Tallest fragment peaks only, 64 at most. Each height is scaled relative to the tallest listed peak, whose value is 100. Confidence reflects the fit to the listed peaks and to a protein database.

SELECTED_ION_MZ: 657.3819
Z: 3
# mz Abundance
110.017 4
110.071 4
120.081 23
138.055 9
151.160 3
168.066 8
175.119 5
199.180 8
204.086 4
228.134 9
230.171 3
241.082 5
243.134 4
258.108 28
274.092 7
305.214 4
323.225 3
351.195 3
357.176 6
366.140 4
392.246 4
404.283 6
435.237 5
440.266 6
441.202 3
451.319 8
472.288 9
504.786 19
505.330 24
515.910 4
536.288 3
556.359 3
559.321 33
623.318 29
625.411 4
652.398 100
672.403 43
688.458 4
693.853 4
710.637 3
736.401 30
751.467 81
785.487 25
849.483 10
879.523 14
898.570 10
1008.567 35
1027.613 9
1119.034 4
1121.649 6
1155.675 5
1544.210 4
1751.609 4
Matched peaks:
* 175.119 = y1+ +R
* 435.237 = y3+ +LM[Oxidation]
* 536.288 = y4+ +T
* 623.318 = y5+ +S
* 736.401 = y6+ +L
* 849.483 = y7+ +L
* 392.246 = b1+ +[TMTpro]-S
* 505.330 = b2+ +L
* 652.398 = b3+ +F
* 751.467 = b4+ +V
* 879.523 = b5+ +Q
* 1008.567 = b6+ +E
* 1121.649 = b7+ +L
* 472.288 = y4-CH4SO+
* 559.321 = y5-CH4SO+
* 672.403 = y6-CH4SO+
* 785.487 = y7-CH4SO+
* 898.570 = y8-CH4SO+
* 1027.613 = y9-CH4SO+
* 1155.675 = y10-CH4SO+
* 228.134 = internal VQ
* 243.134 = internal EL
* 258.108 = internal QE
* 357.176 = internal VQE
* 120.081 = immonium F
* 305.214 = tag ion
Call: [TMTpro]-SLFVQELLLSTLM[Oxidation]R
Reliability: 99%
Mods: a TMTpro tag on the N-terminus and oxidation on M13
Elemental formula: C83[13C]7H153N19[15N]2O25S
Monoisotopic mass: 1969.1243 Da
Error: -0.2 ppm
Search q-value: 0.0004
From protein: E3 ubiquitin-protein ligase KCMF1 (KCMF1, A0A9F2NQ81)
Position in protein: 317-330
Species: Python bivittatus
Precursor neutral mass: 1969.124 Da

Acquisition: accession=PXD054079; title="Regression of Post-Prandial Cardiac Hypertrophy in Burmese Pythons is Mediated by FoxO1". Taxon: Python bivittatus. Sample details: material: heart ventricle tissue; mixed: pooled feeding timepoints (TMT multiplex). Enzyme: trypsin. Acquired on Q Exactive HF-X. The peak lists were processed by MaxQuant, which moves fragments of known charge to their 1+ m/z.